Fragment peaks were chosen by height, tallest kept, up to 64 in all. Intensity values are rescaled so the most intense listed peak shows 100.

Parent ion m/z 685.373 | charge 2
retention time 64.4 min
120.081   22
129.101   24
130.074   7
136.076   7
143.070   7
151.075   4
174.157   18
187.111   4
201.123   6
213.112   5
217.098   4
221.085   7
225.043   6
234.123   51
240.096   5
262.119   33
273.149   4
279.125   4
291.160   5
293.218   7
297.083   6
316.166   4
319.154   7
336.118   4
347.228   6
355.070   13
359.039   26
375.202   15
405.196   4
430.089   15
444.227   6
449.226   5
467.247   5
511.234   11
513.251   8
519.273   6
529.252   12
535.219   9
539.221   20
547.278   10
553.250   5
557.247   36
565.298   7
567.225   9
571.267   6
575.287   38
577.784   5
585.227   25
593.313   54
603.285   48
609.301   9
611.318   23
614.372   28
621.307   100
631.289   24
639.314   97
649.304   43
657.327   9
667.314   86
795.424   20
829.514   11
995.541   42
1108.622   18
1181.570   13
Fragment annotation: 234.12 is a2 | 995.54 is y9 | 262.12 is b2 | 129.10 is y1-H2O | 120.08 is Imm-F | 795.42 is y7 | 1108.62 is y10 | 375.20 is b3 | 136.08 is Imm-Y | 347.23 is y3 | 444.23 is b4-H2O
Match: NFISLYGDLLSK
Posterior probability: 60%
Alternatives: none

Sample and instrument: The peptides result from digestion with trypsin.